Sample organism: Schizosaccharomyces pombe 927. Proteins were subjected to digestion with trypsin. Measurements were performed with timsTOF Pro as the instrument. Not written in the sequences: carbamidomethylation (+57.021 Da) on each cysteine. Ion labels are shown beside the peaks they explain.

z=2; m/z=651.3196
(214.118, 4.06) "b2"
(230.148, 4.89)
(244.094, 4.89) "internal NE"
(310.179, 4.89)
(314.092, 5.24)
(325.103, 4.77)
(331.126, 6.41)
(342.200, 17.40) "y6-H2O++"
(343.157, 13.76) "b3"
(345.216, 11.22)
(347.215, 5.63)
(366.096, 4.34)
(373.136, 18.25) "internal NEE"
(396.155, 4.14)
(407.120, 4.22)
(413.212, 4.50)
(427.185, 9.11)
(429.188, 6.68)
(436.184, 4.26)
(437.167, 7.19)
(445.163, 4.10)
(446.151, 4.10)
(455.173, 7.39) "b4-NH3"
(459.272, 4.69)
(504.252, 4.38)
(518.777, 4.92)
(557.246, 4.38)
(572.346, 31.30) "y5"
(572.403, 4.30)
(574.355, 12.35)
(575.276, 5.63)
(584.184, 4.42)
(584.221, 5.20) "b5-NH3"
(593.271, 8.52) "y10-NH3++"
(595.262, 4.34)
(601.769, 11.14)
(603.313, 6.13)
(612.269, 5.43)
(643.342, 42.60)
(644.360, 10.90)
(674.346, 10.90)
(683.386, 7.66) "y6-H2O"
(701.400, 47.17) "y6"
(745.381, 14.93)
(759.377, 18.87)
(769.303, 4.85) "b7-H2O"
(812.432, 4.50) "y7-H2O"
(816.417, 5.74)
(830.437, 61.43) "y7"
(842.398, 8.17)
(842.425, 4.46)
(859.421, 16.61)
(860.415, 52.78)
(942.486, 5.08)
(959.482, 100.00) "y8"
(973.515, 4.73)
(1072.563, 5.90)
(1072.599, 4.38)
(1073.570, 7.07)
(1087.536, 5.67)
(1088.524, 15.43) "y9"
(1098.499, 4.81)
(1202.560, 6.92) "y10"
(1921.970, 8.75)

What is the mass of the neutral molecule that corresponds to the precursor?
1300.625 Da; that is (m/z − 1.00728) times 2.

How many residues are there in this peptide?
It contains 11 residues.

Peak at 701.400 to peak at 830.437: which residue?
The spacing of 129.037 matches glutamate (E), whose residue mass is 129.043.

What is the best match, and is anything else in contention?
VNEEEEGINLR [0.99]
Likely co-fragmented peptide: TNDLNAAVEEAR, charge 2, m/z 651.82; its peaks: b3 331.126, y5 603.313, y6 674.346, y7 745.381, y8 859.421, y10 1087.536